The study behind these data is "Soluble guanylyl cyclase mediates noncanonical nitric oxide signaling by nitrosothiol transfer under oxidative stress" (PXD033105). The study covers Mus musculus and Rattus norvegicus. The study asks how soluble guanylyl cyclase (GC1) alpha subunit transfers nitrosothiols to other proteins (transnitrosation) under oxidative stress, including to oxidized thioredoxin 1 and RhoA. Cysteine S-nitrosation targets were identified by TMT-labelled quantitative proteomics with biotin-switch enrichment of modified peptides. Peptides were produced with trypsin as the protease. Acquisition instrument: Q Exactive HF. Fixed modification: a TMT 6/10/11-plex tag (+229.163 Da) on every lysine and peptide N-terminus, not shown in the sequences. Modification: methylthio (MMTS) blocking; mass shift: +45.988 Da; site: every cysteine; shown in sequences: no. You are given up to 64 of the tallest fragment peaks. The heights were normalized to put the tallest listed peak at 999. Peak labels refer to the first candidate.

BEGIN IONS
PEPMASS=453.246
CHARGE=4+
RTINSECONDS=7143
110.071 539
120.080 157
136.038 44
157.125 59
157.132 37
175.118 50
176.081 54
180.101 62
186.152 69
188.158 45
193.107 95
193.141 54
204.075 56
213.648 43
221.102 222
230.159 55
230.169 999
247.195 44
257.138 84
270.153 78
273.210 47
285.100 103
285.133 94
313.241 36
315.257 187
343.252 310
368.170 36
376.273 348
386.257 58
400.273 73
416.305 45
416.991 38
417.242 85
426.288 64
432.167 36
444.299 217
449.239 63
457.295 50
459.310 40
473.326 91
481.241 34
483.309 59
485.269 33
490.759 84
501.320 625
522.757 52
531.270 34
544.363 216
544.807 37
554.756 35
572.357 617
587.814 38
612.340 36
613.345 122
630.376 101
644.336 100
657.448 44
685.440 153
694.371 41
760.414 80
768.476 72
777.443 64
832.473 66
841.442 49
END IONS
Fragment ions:
376.273,y1 +K
694.371,y4 +GNM[+15.9949]
841.442,y5 +F
343.252,b1 +L
444.299,b2 +T
501.320,b3 +G
572.357,b4 +A
685.440,b5 +I
832.473,b6 +M[+15.9949]
485.269,b7^2 +H
644.336,b10^2 +FGN
459.310,y2-CH4SO
630.376,y4-CH4SO
777.443,y5-CH4SO
481.241,y6-NH3^2
554.756,y7-NH3^2
426.288,b2-H2O
483.309,b3-H2O
768.476,b6-CH4SO
315.257,a1
416.305,a2
473.326,a3
544.363,a4
657.448,a5
257.138,int HF-CO
285.100,int M[+15.9949]H
285.133,int HF
432.167,int M[+15.9949]HF
110.071,imm H
120.080,imm F
230.169,intact tag
Candidates, best first:
1. LTGAIM[+15.9949]HFGNM[+15.9949]K [0.98]
PTMs: oxidation on M6 and oxidation on M11
Formula: C74[13C]8H134N18[15N]2O21S2
Theoretical neutral mass: 1808.9683 Da
Explained intensity: 73%
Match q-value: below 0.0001
Measured neutral mass: 1808.955 Da
Order not shown by the fragments: G9-N10